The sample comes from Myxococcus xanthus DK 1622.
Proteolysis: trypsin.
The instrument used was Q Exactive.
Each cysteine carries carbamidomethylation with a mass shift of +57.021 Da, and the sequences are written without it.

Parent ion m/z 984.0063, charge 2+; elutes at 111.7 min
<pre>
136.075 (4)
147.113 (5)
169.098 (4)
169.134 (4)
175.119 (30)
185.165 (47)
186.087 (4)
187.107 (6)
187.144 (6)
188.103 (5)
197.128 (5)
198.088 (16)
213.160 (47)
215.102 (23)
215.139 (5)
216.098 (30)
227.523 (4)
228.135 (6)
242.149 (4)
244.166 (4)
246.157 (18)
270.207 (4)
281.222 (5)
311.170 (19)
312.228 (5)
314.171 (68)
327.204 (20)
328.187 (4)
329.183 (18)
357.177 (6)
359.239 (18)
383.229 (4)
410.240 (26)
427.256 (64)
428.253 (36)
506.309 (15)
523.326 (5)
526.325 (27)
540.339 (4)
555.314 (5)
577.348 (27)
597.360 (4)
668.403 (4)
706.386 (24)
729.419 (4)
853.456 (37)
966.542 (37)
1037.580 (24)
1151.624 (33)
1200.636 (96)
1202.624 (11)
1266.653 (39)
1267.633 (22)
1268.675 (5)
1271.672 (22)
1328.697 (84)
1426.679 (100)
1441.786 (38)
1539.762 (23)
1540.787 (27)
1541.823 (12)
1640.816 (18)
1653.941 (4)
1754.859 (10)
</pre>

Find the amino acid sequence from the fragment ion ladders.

The precursor at m/z 984.0063 with charge 2+ has a neutral mass of 1965.998 Da.

y-ion ladder, read starting at the C-terminus, from H2O plus a proton (19.018):
y1 175.119: +156.101 = R
y2 246.157: +71.038 = A
y3 359.239: +113.082 = L/I
y4 506.309: +147.070 = F
y5 577.348: +71.039 = A
y6 706.386: +129.038 = E
y7 853.456: +147.070 = F
y8 966.542: +113.086 = L/I
y9 1037.580: +71.038 = A
y10 1151.624: +114.044 = N
y11 1266.653: +115.029 = D
y12 1426.679: +160.026 = C(+57.02)
y13 1539.762: +113.083 = L/I
y14 1640.816: +101.054 = T
y15 1754.859: +114.043 = N
Going from the last y ion to the whole peptide (MH+): 212.15 = a gap, perhaps L/I + V

The b series goes from the N-terminus, and its starting value is a proton (1.007):
b2 213.160: +212.153 = a gap, perhaps L/I + V
b3 327.204: +114.044 = N
b4 428.253: +101.049 = T

Partial sequence: <gap 212.153>NTLCDNALFEAFLAR. Mass does not tell L from I, so L stands for either.

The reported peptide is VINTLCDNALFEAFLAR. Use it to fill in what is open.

VI accounts for the 212.153 gap (calc. 212.152).
Peptide mass: 1965.998 Da (calculated).

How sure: 99%
Matched peaks: 1426.679 = y12 | 213.160 = b2 | 185.165 = a2 | 1266.653 = y11 | 853.456 = y7 | 966.542 = y8 | 428.253 = b4 | 1151.624 = y10 | 216.098 = int(NT) | 175.119 = y1 | 577.348 = y5 | 410.240 = b4-H2O | 1037.580 = y9 | 706.386 = y6 | 1539.762 = y13 | 327.204 = b3 | 311.170 = int(INT-H2O) | 359.239 = y3 | 1640.816 = y14 | 329.183 = int(INT) | 246.157 = y2 | 198.088 = int(NT-H2O) | 506.309 = y4 | 1754.859 = y15 | 187.144 = int(TL-CO) | 228.135 = int(IN) | 197.128 = int(TL-H2O) | 215.139 = int(TL) | 523.326 = b5-H2O | 188.103 = int(NT-CO) | 186.087 = int(NA)